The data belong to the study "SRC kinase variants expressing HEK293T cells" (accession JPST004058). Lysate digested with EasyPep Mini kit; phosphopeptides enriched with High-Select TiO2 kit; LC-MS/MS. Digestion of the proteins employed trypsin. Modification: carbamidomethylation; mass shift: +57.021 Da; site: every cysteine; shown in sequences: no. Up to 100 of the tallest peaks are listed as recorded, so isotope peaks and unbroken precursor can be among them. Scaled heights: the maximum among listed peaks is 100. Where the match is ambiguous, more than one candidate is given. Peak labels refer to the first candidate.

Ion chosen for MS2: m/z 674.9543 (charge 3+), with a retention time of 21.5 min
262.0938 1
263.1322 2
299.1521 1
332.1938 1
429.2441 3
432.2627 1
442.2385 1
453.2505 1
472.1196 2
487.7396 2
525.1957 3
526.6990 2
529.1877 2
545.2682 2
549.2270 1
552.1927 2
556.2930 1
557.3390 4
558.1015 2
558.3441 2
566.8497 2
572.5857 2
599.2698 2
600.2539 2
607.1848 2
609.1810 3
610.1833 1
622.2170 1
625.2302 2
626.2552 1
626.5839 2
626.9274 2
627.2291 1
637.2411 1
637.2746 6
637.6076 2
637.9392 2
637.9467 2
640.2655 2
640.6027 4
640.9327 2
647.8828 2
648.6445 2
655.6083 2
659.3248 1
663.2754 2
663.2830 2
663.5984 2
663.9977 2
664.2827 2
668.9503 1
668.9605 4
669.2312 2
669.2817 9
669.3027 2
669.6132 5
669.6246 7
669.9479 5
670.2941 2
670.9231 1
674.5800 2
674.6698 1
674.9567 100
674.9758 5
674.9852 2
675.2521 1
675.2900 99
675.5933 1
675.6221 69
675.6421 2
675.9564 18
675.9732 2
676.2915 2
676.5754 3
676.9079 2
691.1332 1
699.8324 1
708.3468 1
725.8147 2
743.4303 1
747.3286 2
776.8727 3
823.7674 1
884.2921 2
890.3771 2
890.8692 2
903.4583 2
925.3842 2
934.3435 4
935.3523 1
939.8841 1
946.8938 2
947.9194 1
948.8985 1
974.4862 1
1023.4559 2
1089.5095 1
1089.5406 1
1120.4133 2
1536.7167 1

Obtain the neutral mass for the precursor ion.
2021.841 Da, which is the difference m/z − 1.00728 multiplied by 3.

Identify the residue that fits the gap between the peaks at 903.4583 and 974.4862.
The interval measures 71.0279 and matches alanine (A), residue mass 71.0371.

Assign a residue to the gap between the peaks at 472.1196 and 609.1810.
Spacing 137.0614 -> histidine (H), residue mass 137.0589.

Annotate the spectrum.
y3 332.1938; y4 429.2441; y5 557.3390; y6 743.4303; y7 903.4583; y8 974.4862; y8++ 487.7396; y9 1089.5095; y9++ 545.2682; y11++ 659.3248; b3 472.1196; b4 609.1810; b7 934.3435; b8++ 525.1957; b9 1120.4133; b9-NH3++ 552.1927; prec-H2O+++ 668.9503; prec-NH3+++ 669.2817; prec+++ 674.9567; y5 isotope 558.3441; b4 isotope 610.1833; prec-NH3+++ isotope 669.6132; prec-NH3+++ 2nd isotope 669.9479; b7 isotope 935.3523

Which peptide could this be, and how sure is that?
NNY(ph)HPVEDACWKPGQK
How sure: almost certain

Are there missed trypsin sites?
No, none.

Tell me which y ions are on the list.
y3, y4, y5, y6, y7, y8, y9 and y11.